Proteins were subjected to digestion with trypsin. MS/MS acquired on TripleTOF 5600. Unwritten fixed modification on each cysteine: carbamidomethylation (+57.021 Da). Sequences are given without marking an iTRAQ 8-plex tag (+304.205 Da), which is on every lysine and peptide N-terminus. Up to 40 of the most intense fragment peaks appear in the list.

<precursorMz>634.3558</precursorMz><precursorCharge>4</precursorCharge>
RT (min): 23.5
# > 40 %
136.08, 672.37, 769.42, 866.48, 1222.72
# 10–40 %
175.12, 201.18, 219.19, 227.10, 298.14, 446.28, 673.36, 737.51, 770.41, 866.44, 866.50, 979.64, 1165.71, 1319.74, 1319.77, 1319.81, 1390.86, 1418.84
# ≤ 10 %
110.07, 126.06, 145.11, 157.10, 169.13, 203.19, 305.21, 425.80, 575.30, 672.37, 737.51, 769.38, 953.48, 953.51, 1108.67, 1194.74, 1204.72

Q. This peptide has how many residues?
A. 18 amino acid residues.

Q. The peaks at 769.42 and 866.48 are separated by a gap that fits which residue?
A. The interval measures 97.06 and matches proline (P), residue mass 97.05.

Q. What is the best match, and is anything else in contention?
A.
#1 KLEEGGPVYSPPPEATVR: near certain, 99%

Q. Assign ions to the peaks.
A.
136.08	immonium Y
175.12	y1
227.10	internal PE
298.14	internal PEA
305.21	intact tag
425.80	b2++
446.28	y4
575.30	y5
672.37	y6
737.51	b1
769.38	y15-H2O++
769.42	y7
866.48	y8
953.51	y9
979.64	b3
1108.67	b4
1165.71	b5
1194.74	a6
1204.72	b6-H2O
1222.72	b6
1319.77	b7
1390.86	a8
1418.84	b8

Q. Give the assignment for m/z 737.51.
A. The ion at m/z 737.51 is b1, corresponding to the first residue (K), charge 1+.

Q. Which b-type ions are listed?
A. b1, b2, b3, b4, b5, b6, b7 and b8.